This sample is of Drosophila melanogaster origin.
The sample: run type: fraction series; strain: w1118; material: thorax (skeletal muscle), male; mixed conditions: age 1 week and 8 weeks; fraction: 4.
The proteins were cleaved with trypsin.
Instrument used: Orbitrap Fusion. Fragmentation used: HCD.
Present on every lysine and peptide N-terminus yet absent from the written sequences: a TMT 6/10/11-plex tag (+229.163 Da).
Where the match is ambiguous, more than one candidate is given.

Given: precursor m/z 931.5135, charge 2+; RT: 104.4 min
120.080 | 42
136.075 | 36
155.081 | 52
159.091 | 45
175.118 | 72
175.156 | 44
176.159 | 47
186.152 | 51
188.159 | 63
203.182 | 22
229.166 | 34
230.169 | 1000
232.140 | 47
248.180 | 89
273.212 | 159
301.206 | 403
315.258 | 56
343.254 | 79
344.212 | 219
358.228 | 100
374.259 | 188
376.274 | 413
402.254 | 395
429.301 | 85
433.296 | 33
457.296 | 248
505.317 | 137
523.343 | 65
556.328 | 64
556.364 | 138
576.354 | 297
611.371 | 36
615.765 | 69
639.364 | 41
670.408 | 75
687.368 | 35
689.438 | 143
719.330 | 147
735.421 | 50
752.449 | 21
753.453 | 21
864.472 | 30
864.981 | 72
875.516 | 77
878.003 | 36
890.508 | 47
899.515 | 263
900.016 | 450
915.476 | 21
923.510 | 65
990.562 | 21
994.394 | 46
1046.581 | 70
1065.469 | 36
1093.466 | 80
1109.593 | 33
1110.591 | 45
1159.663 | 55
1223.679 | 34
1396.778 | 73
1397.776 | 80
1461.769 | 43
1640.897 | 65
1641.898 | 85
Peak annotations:
376.274 → y1
505.317 → y2
576.354 → y3
689.438 → y4
875.516 → y5
1046.581 → y7
1159.663 → y8
301.206 → b1
402.254 → b2
556.328 → b4
1396.778 → y11-64
639.364 → b5-64
752.449 → b6-64
923.510 → b8-64
1109.593 → b9-64
273.212 → a1
374.259 → a2
899.515 → prec-64^2
159.091 → imm W
230.169 → tag ion
900.016 → prec-64^2 isotope
1397.776 → y11-64 isotope
What it could be:
* ATPGM[Oxidation]LGNWIAEK (near certain)
Modified residues: oxidation on M5 | Molecular formula: C78[13C]8H138N18[15N]2O23S | Error: -2.6 ppm | Share of listed intensity explained: 62% | Bond coverage: 10 of 12 | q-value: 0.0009 | Source protein: Phosphoenolpyruvate carboxykinase [GTP] (Pepck2, Q7JXB5) | Protein positions: 125-137 | Protein's organism: Drosophila melanogaster | Precursor neutral mass: 1861.012 Da | Order not fixed by the main ion series: P3-G4, G7-N8